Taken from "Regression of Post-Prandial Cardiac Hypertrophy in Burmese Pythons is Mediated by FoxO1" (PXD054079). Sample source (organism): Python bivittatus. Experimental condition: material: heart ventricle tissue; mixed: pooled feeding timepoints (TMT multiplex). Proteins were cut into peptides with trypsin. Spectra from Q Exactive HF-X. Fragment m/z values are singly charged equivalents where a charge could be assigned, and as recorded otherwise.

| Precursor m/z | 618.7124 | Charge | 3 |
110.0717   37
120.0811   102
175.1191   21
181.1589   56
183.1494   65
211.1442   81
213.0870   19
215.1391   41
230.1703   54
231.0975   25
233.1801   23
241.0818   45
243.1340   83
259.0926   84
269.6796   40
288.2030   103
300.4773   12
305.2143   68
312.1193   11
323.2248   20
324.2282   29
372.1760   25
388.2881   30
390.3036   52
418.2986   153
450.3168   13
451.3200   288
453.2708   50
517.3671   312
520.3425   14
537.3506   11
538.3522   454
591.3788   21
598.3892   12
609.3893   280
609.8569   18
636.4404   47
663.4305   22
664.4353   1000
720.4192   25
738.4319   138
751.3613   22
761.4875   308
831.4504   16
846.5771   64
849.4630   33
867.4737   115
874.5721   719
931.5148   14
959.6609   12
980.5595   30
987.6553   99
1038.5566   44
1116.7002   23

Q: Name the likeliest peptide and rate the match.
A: [TMTpro]-IVFPLIEEASK[TMTpro]
Chance of being right: 0.99

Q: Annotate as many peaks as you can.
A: 451.3200 (y1) | 538.3522 (y2) | 269.6796 (y2 2+) | 609.3893 (y3) | 738.4319 (y4) | 867.4737 (y5) | 980.5595 (y6) | 418.2986 (b1) | 517.3671 (b2) | 664.4353 (b3) | 761.4875 (b4) | 874.5721 (b5) | 987.6553 (b6) | 1116.7002 (b7) | 520.3425 (y2-H2O) | 591.3788 (y3-H2O) | 720.4192 (y4-H2O) | 849.4630 (y5-H2O) | 390.3036 (a1) | 636.4404 (a3) | 846.5771 (a5) | 959.6609 (a6) | 183.1494 (int. PL-CO) | 211.1442 (int. PL) | 215.1391 (int. IE-CO) | 231.0975 (int. EE-CO) | 241.0818 (int. EE-H2O) | 243.1340 (int. IE) | 259.0926 (int. EE) | 324.2282 (int. PLI) | 372.1760 (int. IEE) | 453.2708 (int. PLIE) | 120.0811 (immonium F) | 305.2143 (tag ion)